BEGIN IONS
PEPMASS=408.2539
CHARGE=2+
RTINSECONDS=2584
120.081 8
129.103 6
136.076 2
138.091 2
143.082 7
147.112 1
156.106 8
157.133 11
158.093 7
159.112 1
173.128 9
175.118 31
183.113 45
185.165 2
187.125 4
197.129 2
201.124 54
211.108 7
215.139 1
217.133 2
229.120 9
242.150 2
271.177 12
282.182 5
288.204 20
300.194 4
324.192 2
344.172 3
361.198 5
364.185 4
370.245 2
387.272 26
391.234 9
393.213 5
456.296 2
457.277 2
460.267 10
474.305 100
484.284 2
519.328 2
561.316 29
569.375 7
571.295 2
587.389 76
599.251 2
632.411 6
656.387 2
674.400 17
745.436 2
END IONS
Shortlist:
#1 EVLSVLR	almost certain, 99%
PTMs: none; Theoretical neutral mass: 814.4913 Da; Precursor error: +2.4 ppm; Explained intensity: 63%; Bond coverage: 5 of 6; Species: Brucella abortus; Measured neutral mass: 814.493 Da
Peak annotations: 158.09 y1-NH3 | 175.12 y1 | 201.12 a2 | 211.11 b2-H2O | 229.12 b2 | 271.18 y2-NH3 | 282.18 VLS-H2O internal | 288.20 y2 | 300.19 VLS internal | 324.19 b3-H2O | 370.25 y3-NH3 | 387.27 y3 | 456.30 y4-H2O | 457.28 y4-NH3 | 474.31 y4 | 569.38 y5-H2O | 587.39 y5
Another precursor seems to contribute: AALTVWR (2+, m/z 408.74): 143.08 b2 | 361.20 y2 | 460.27 y3 | 561.32 y4 | 674.40 y5 | 745.44 y6

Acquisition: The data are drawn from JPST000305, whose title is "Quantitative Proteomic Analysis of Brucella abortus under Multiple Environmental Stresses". Organism of origin: Brucella abortus. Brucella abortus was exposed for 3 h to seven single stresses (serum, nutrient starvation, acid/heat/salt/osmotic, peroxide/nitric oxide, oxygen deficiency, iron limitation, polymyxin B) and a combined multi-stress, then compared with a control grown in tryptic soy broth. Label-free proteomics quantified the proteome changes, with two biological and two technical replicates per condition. Sample conditions: strain: 104-M; material: cells. Digestion was done with trypsin. Analysis was carried out on Q Exactive.